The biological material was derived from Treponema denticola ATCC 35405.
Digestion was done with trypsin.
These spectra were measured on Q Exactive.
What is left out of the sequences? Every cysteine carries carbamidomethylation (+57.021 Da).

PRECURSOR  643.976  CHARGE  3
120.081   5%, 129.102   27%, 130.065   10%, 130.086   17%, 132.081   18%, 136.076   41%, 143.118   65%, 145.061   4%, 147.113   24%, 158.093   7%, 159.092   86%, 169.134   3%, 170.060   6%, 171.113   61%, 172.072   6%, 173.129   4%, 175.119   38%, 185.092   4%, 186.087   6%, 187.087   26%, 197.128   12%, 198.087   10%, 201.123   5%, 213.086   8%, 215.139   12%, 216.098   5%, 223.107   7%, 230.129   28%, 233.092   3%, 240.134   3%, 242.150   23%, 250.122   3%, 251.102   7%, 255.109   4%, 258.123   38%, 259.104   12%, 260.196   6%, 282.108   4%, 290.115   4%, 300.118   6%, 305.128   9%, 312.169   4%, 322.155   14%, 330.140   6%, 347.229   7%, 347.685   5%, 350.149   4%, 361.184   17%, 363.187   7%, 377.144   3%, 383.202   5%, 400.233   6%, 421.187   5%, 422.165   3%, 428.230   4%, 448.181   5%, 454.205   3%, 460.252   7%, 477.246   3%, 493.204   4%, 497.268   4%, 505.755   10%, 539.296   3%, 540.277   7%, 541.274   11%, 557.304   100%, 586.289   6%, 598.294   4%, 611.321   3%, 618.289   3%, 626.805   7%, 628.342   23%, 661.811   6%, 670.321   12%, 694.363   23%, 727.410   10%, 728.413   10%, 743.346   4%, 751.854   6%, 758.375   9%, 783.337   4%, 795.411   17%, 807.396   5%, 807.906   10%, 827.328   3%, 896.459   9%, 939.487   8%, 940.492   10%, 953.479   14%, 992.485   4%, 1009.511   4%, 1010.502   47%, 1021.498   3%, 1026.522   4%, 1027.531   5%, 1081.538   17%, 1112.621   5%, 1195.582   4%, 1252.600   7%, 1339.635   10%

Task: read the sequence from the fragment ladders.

With m/z 643.976 and charge 3+, the precursor has a neutral mass of 1928.906 Da.

We read the y series from the C-terminus, starting from water plus a proton (19.018):
y1 175.119: +156.101 = R
y 361.184: +186.065 = possibly W, or A + D, or E + G
y 460.252: +99.068 = V
y 557.304: +97.052 = P
y 694.363: +137.059 = H
y 795.411: +101.048 = T
y 896.459: +101.048 = T
y 953.479: +57.020 = G
y 1010.502: +57.023 = G
y 1081.538: +71.036 = A
y 1195.582: +114.044 = N
y 1252.600: +57.018 = G
y 1339.635: +87.035 = S
Intact peptide (MH+) less the final y ion: 590.28 = residues not identified by this step

Take a proton (1.007) as the start and read the b series from the N-terminus:
b2 171.113: +170.106 = possibly A + V, or G + L/I
b3 242.150: +71.037 = A
b4 428.230: +186.080 = W

Joining the ladders at b 428.230 and y 1339.635: 163.06 = Y

So far the sequence reads [170.106]AWYSGNAGGTTHPV[186.065]R, with masses in place of the unread parts.

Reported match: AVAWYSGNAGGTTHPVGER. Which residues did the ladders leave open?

- AV: calculated 170.106, observed 170.106
- GE: calculated 186.064, observed 186.065
Total: 1928.913 Da calculated, 1928.906 Da from the precursor.

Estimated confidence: high, 99%
Peaks accounted for:
ion	m/z
immonium Y	136.08
a2	143.12
SG internal	145.06
y1-NH3	158.09
immonium W	159.09
PV-CO internal	169.13
b2	171.11
GN internal	172.07
y1	175.12
NA internal	186.09
PV internal	197.13
GGT-H2O internal	198.09
GGT internal	216.10
YS-CO internal	223.11
AW-CO internal	230.13
YS-H2O internal	233.09
b3	242.15
YS internal	251.10
AW internal	258.12
SGN internal	259.10
WY-CO internal	322.16
SGNA internal	330.14
y6++	347.69
WY internal	350.15
y3	361.18
a4	400.23
AWY internal	421.19
YSGN internal	422.17
b4	428.23
y4	460.25
y9++	477.25
y10++	505.76
y5-H2O	539.30
y5-NH3	540.28
y11++	541.27
y5	557.30
y12++	598.29
y13-NH3++	618.29
y13++	626.81
y14-NH3++	661.81
y14++	670.32
y6	694.36
y15-NH3++	743.35
y15++	751.85
y7	795.41
y8	896.46
y9	953.48
y10-H2O	992.49
y10	1010.50
y11	1081.54
y12	1195.58
y13	1252.60
y14	1339.64